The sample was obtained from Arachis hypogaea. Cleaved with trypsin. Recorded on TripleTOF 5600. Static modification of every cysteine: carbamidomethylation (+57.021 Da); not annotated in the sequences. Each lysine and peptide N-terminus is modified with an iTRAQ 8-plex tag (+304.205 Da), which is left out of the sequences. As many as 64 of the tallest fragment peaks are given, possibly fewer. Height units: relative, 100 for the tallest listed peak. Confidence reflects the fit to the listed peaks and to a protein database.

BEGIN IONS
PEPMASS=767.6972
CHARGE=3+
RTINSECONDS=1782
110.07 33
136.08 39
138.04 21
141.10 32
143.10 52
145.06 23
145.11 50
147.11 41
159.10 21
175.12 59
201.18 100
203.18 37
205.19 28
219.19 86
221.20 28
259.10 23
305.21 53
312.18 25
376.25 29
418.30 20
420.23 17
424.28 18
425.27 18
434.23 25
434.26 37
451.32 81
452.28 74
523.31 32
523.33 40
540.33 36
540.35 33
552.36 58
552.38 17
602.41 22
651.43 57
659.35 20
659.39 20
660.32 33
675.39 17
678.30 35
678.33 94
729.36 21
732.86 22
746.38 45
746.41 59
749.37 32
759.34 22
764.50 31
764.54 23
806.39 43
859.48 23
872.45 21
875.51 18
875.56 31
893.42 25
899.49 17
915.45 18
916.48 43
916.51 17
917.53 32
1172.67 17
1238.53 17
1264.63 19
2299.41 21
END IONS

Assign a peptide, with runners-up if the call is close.
EEDAGSGSGSGFGLSSFLHR [very strong, 99%]

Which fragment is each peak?
110.07 -> imm. H; 175.12 -> y1; 305.21 -> cleaved tag; 312.18 -> y2; 434.26 -> b1; 660.32 -> b3-18; 678.33 -> b3; 729.36 -> y6-17; 746.41 -> y6; 749.37 -> b4; 806.39 -> b5; 859.48 -> y7; 893.42 -> b6; 899.49 -> y8-17; 916.51 -> y8; 1238.53 -> b11; 1264.63 -> y12